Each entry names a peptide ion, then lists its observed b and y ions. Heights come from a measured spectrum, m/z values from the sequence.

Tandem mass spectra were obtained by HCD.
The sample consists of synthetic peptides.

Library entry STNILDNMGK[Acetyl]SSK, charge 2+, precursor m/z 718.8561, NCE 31
<peaks>
ion at 147.113, 3 [y1]
ion at 189.087, 8 [b2]
ion at 234.145, 5 [y2]
ion at 303.130, 35 [b3]
ion at 321.177, 13 [y3]
ion at 416.214, 20 [b4]
ion at 491.282, 7 [y4]
ion at 529.298, 2 [b5]
ion at 548.304, 22 [y5]
ion at 679.344, 13 [y6]
ion at 793.387, 27 [y7]
ion at 908.414, 72 [y8]
ion at 1021.498, 100 [y9]
ion at 1134.582, 16 [y10]
ion at 1248.625, 9 [y11]
</peaks>

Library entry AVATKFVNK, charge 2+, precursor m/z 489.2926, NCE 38
<peaks>
ion at 147.113, 26 [y1]
ion at 171.113, 100 [b2]
ion at 242.150, 15 [b3]
ion at 261.156, 54 [y2]
ion at 309.684, 4 [b6++]
ion at 318.197, 6 [y5++]
ion at 343.198, 9 [b4]
ion at 360.224, 38 [y3]
ion at 368.721, 12 [y6++]
ion at 404.240, 23 [y7++]
ion at 453.774, 7 [y8++]
ion at 471.293, 2 [b5]
ion at 507.293, 60 [y4]
ion at 618.361, 15 [b6]
ion at 635.388, 27 [y5]
ion at 717.429, 3 [b7]
ion at 736.435, 27 [y6]
ion at 807.472, 58 [y7]
ion at 906.541, 2 [y8]
</peaks>

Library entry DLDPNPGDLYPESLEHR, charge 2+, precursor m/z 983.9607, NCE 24
<peaks>
ion at 175.119, 2 [y1]
ion at 229.118, 1 [b2]
ion at 312.178, 4 [y2]
ion at 344.145, 3 [b3]
ion at 555.241, 4 [b5]
ion at 641.337, 3 [y5]
ion at 706.844, 24 [y12++]
ion at 709.315, 1 [b7]
ion at 763.865, 1 [y13++]
ion at 812.392, 100 [y14++]
ion at 824.342, 2 [b8]
ion at 867.432, 26 [y7]
ion at 869.905, 10 [y15++]
ion at 926.447, 5 [y16++]
ion at 937.426, 5 [b9]
ion at 1030.495, 10 [y8]
ion at 1100.490, 10 [b10]
ion at 1143.579, 6 [y9]
ion at 1258.606, 3 [y10]
ion at 1315.628, 1 [y11]
ion at 1412.680, 20 [y12]
ion at 1526.701, 2 [b14]
ion at 1623.776, 2 [y14]
</peaks>

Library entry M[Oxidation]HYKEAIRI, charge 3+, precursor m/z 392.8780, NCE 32
<peaks>
ion at 132.102, 5 [y1]
ion at 236.666, 3 [y4++]
ion at 285.102, 30 [b2]
ion at 288.203, 59 [y2]
ion at 365.235, 5 [y6++]
ion at 401.287, 50 [y3]
ion at 446.766, 6 [y7++]
ion at 448.165, 12 [b3]
ion at 472.324, 100 [y4]
ion at 515.296, 11 [y8++]
ion at 576.260, 2 [b4]
ion at 601.367, 65 [y5]
ion at 729.462, 16 [y6]
ion at 892.525, 9 [y7]
</peaks>

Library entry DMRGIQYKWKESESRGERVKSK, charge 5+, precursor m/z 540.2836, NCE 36
<peaks>
ion at 147.113, 51 [y1]
ion at 234.145, 12 [y2]
ion at 247.075, 4 [b2]
ion at 287.144, 4 [b5++]
ion at 349.540, 82 [y9+++]
ion at 351.174, 6 [b6++]
ion at 362.240, 4 [y3]
ion at 403.176, 12 [b3]
ion at 421.565, 22 [y11+++]
ion at 460.197, 14 [b4]
ion at 464.579, 18 [y12+++]
ion at 479.243, 4 [b11+++]
ion at 507.278, 39 [y13+++]
ion at 523.807, 33 [y9++]
ion at 569.304, 53 [y14+++]
ion at 573.281, 55 [b5]
ion at 588.328, 8 [y10++]
ion at 589.792, 14 [b9++]
ion at 612.003, 20 [y15+++]
ion at 631.844, 33 [y11++]
ion at 653.840, 4 [b10++]
ion at 666.357, 14 [y16+++]
ion at 696.365, 100 [y12++]
ion at 701.340, 55 [b6]
ion at 718.361, 4 [b11++]
ion at 760.413, 47 [y13++]
ion at 826.398, 8 [b13++]
ion at 853.453, 29 [y14++]
ion at 864.403, 24 [b7]
ion at 992.498, 10 [b8]
</peaks>

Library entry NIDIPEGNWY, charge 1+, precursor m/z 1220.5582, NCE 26
<peaks>
ion at 228.134, 4 [b2]
ion at 343.161, 10 [b3]
ion at 456.245, 5 [b4]
ion at 539.225, 2 [y4]
ion at 765.320, 100 [y6]
ion at 853.405, 3 [b8]
ion at 878.404, 5 [y7]
ion at 1039.484, 5 [b9]
</peaks>

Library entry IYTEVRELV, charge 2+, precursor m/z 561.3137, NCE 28
<peaks>
ion at 118.086, 4 [y1]
ion at 277.155, 20 [b2]
ion at 378.202, 3 [b3]
ion at 504.772, 3 [y8++]
ion at 516.314, 5 [y4]
ion at 615.382, 15 [y5]
ion at 744.425, 16 [y6]
ion at 762.414, 1 [b6]
ion at 845.473, 100 [y7]
ion at 891.457, 6 [b7]
ion at 1004.541, 3 [b8]
ion at 1008.536, 23 [y8]
</peaks>

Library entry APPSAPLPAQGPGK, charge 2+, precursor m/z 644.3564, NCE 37
<peaks>
ion at 147.113, 4 [y1]
ion at 169.097, 61 [b2]
ion at 204.134, 3 [y2]
ion at 266.150, 7 [b3]
ion at 301.187, 20 [y3]
ion at 327.682, 2 [y7++]
ion at 353.182, 25 [b4]
ion at 358.208, 35 [y4]
ion at 424.219, 12 [b5]
ion at 432.751, 2 [y9++]
ion at 486.267, 12 [y5]
ion at 557.304, 6 [y6]
ion at 560.311, 7 [y12++]
ion at 608.838, 29 [y13++]
ion at 634.356, 3 [b7]
ion at 654.357, 100 [y7]
ion at 731.409, 1 [b8]
ion at 767.441, 7 [y8]
ion at 864.494, 45 [y9]
ion at 935.531, 10 [y10]
ion at 1022.563, 9 [y11]
ion at 1119.616, 31 [y12]
</peaks>

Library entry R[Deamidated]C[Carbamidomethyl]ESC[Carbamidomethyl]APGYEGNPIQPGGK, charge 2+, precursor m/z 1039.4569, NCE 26
<peaks>
ion at 261.156, 2 [y3]
ion at 318.123, 3 [b2]
ion at 358.208, 100 [y4]
ion at 447.166, 4 [b3]
ion at 486.267, 12 [y5]
ion at 534.198, 3 [b4]
ion at 657.328, 3 [y13++]
ion at 694.228, 2 [b5]
ion at 696.404, 20 [y7]
ion at 765.265, 10 [b6]
ion at 810.447, 2 [y8]
ion at 867.468, 11 [y9]
ion at 960.914, 4 [y18++]
ion at 996.511, 9 [y10]
ion at 1082.403, 3 [b9]
ion at 1159.574, 2 [y11]
ion at 1211.446, 1 [b10]
ion at 1216.596, 5 [y12]
ion at 1313.648, 63 [y13]
ion at 1382.510, 3 [b12]
ion at 1384.686, 9 [y14]
ion at 1544.716, 3 [y15]
ion at 1592.647, 3 [b14]
ion at 1631.748, 3 [y16]
ion at 1720.705, 5 [b15]
</peaks>

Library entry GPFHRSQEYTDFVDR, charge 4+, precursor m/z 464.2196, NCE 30
<peaks>
ion at 155.081, 12 [b2]
ion at 175.119, 50 [y1]
ion at 195.111, 5 [y3++]
ion at 268.645, 9 [y4++]
ion at 290.146, 95 [y2]
ion at 302.150, 3 [b3]
ion at 389.214, 100 [y3]
ion at 405.704, 11 [b7++]
ion at 439.209, 4 [b4]
ion at 470.225, 65 [b8++]
ion at 536.283, 40 [y4]
ion at 551.757, 36 [b9++]
ion at 595.310, 5 [b5]
ion at 602.281, 14 [b10++]
ion at 651.310, 30 [y5]
ion at 659.794, 78 [b11++]
ion at 733.328, 6 [b12++]
ion at 810.401, 5 [b7]
ion at 939.443, 9 [b8]
ion at 1318.581, 4 [b11]
</peaks>

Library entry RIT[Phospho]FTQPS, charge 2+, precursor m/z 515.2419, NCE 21
<peaks>
ion at 203.103, 100 [y2]
ion at 270.192, 1 [b2]
ion at 331.161, 1 [y3]
ion at 414.194, 2 [b6++]
ion at 451.206, 1 [b3]
ion at 462.721, 1 [b7++]
ion at 598.275, 2 [b4]
ion at 699.323, 4 [b5]
ion at 827.381, 73 [b6]
</peaks>